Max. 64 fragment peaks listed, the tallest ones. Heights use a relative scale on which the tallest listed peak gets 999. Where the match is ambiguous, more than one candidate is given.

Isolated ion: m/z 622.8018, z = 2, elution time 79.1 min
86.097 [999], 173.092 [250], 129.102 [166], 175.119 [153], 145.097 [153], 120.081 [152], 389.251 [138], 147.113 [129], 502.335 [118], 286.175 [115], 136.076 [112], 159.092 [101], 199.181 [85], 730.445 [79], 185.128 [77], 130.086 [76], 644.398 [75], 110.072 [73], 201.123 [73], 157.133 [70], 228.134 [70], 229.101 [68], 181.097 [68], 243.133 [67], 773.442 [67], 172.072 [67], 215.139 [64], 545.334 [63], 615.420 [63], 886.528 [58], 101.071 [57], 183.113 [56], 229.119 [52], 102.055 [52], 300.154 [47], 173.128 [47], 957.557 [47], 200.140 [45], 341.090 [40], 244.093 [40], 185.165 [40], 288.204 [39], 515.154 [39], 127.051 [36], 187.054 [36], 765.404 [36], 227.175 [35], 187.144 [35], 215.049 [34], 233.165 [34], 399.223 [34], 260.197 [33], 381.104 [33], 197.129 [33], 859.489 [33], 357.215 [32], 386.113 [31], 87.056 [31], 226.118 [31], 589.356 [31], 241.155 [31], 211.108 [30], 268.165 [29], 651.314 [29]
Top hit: C[Pyro-carbamidomethyl]AGNEDIITLR, 0.75
Peaks accounted for:
86.097 [999] L/I immonium, 173.092 [250] ?, 129.102 [166] ?, 175.119 [153] y1+, 145.097 [153] ?, 120.081 [152] ?, 389.251 [138] y3+, 147.113 [129] ?, 502.335 [118] y4+, 286.175 [115] ?, 136.076 [112] ?, 159.092 [101] ?, 199.181 [85] ?, 730.445 [79] y6+, 185.128 [77] ?, 130.086 [76] ?, 644.398 [75] ?, 110.072 [73] ?, 201.123 [73] ?, 157.133 [70] ?, 228.134 [70] ?, 229.101 [68] ?, 181.097 [68] ?, 243.133 [67] ?, 773.442 [67] ?, 172.072 [67] ?, 215.139 [64] ?, 545.334 [63] ?, 615.420 [63] y5+, 886.528 [58] ?, 101.071 [57] ?, 183.113 [56] ?, 229.119 [52] ?, 102.055 [52] E immonium, 300.154 [47] ?, 173.128 [47] ?, 957.557 [47] ?, 200.140 [45] ?, 341.090 [40] ?, 244.093 [40] ?, 185.165 [40] ?, 288.204 [39] y2+, 515.154 [39] b5+, 127.051 [36] ?, 187.054 [36] a2+, 765.404 [36] ?, 227.175 [35] ?, 187.144 [35] ?, 215.049 [34] b2+, 233.165 [34] ?, 399.223 [34] ?, 260.197 [33] ?, 381.104 [33] ?, 197.129 [33] ?, 859.489 [33] y7+, 357.215 [32] y6-NH3++, 386.113 [31] b4+, 87.056 [31] N immonium, 226.118 [31] ?, 589.356 [31] ?, 241.155 [31] ?, 211.108 [30] ?, 268.165 [29] ?, 651.314 [29] ?

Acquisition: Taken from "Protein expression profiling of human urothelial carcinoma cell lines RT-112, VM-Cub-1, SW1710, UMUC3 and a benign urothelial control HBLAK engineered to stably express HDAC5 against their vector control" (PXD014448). Species: Homo sapiens. Protease for the digest: trypsin. Instrument: Q Exactive, HCD.